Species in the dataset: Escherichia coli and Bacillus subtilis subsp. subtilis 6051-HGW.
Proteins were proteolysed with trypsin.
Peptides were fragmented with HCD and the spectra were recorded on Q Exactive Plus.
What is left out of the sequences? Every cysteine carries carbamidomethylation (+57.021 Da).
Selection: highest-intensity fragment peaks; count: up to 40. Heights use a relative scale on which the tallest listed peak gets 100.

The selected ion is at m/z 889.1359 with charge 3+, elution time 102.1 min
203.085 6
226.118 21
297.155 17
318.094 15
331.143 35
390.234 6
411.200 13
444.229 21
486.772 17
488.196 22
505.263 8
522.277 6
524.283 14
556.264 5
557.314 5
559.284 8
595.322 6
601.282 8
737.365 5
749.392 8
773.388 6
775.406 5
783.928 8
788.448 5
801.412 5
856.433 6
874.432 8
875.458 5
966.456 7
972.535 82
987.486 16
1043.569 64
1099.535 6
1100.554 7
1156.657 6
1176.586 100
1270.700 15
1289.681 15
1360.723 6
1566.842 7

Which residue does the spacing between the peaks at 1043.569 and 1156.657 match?
The gap comes to 113.088. The residue that fits is leucine or isoleucine (L/I), residue mass 113.084.

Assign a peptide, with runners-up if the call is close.
MAQILDTTPQPAQNIAPSAVIDATAK - 0.99

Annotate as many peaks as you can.
390.234: y4, 505.263: y5, 788.448: y8, 972.535: y10, 486.772: y10^2, 1043.569: y11, 1156.657: y12, 1270.700: y13, 1566.842: y16, 783.928: y16^2, 203.085: b2, 331.143: b3, 444.229: b4, 557.314: b5, 773.388: b7, 874.432: b8, 1099.535: b10, 775.406: y16-NH3^2, 226.118: int PQ, 297.155: int QPA, 411.200: int PAQN, 524.283: int PAQNI, 595.322: int PAQNIA

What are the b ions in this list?
b2, b3, b4, b5, b7, b8 and b10.

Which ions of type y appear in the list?
y4, y5, y8, y10, y11, y12, y13 and y16.